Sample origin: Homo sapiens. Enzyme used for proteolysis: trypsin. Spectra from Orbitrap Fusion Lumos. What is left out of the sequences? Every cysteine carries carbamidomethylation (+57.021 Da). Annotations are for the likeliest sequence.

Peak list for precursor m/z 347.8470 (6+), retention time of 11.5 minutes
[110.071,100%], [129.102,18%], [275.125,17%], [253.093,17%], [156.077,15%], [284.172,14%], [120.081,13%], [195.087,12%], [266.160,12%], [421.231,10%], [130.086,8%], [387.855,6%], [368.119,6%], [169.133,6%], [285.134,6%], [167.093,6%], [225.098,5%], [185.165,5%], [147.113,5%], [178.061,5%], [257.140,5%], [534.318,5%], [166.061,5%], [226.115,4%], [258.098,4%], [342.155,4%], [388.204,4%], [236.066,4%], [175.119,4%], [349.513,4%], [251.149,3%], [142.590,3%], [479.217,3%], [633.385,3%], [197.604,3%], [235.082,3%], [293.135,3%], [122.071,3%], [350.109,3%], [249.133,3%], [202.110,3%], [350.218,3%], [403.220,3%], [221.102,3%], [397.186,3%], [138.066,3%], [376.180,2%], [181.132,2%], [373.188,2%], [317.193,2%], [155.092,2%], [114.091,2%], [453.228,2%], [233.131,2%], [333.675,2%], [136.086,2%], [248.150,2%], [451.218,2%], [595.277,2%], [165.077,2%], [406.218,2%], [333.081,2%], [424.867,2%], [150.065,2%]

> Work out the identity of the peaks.
147.113: y1
284.172: y2
142.590: y2++
421.231: y3
534.318: y4
633.385: y5
317.193: y5++
253.093: b2
368.119: b3
195.087: b5+++
595.277: b10++
397.186: b10+++
129.102: y1-H2O
130.086: y1-NH3
266.160: y2-H2O
403.220: y3-H2O
235.082: b2-H2O
350.109: b3-H2O
225.098: a2
251.149: int IH
257.140: int HF-CO
275.125: int HH
285.134: int HF
342.155: int GHF
350.218: int VIH
479.217: int GHFH
110.071: imm H
120.081: imm F

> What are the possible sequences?
1. DHDKSKGHFHM(ox)IVIHHK | confident